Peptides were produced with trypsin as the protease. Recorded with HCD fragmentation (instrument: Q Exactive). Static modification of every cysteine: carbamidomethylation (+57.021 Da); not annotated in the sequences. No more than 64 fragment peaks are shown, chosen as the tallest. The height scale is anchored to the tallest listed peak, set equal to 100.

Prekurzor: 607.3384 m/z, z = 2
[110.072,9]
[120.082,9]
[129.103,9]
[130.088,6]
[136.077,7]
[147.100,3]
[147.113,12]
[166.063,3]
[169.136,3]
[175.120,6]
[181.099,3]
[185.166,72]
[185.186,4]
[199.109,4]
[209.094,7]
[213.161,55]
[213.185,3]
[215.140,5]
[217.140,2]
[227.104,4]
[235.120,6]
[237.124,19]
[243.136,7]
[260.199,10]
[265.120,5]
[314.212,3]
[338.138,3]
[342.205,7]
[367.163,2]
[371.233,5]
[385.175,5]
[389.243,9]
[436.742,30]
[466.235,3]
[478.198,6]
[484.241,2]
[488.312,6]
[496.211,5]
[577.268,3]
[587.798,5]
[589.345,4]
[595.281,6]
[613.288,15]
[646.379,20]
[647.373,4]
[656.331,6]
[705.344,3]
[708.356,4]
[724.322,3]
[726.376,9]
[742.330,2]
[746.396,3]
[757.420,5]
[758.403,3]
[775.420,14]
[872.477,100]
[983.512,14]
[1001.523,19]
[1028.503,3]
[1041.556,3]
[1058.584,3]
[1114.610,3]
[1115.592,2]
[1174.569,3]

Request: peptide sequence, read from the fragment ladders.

For precursor m/z 607.3384 and charge 2+: neutral mass 1212.662 Da.

From a start of water plus a proton (19.018), the y ions read from the C-terminal end:
y1 147.113: +128.095 = K
y2 260.199: +113.086 = L/I
y3 389.243: +129.044 = E
y4 488.312: +99.069 = V
y6 646.379: +158.067 = a gap, perhaps A + S, or G + T
y7 775.420: +129.041 = E
y8 872.477: +97.057 = P
y9 1001.523: +129.046 = E
y10 1114.610: +113.087 = L/I
Intact peptide (MH+) less the final y ion: 99.06 = V

The b series is read from the N-terminus and starts from a proton (1.007):
b2 213.161: +212.154 = a gap, perhaps L/I + V
b3 342.205: +129.044 = E
b? 726.376: +384.171 = a gap of unknown composition

So far the sequence reads VLEPE<gap 158.067>VELK, with masses in place of the unread parts. L is written for L/I.

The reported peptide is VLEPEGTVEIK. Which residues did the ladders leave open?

GT weighs 158.069, for the gap of 158.067.
The whole peptide comes to 1212.660 Da, against 1212.662 measured.

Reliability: 99%
Peak annotations:
| m/z | ion |
|---|---|
| 872.477 | y8 |
| 185.166 | a2 |
| 213.161 | b2 |
| 436.742 | y8++ |
| 646.379 | y6 |
| 1001.523 | y9 |
| 613.288 | int(PEGTVE) |
| 983.512 | y9-H2O |
| 775.420 | y7 |
| 147.113 | y1 |
| 260.199 | y2 |
| 129.103 | y1-H2O |
| 389.243 | y3 |
| 726.376 | b7 |
| 243.136 | int(LE) |
| 342.205 | b3 |
| 209.094 | int(EP-H2O) |
| 488.312 | y4 |
| 130.088 | y1-NH3 |
| 757.420 | y7-H2O |
| 371.233 | y3-H2O |
| 215.140 | int(LE-CO) |
| 385.175 | int(PEGT) |
| 227.104 | int(EP) |
| 199.109 | int(EP-CO) |
| 708.356 | b7-H2O |
| 1114.610 | y10 |
| 758.403 | y7-NH3 |
| 314.212 | a3 |
| 484.241 | int(PEGTV) |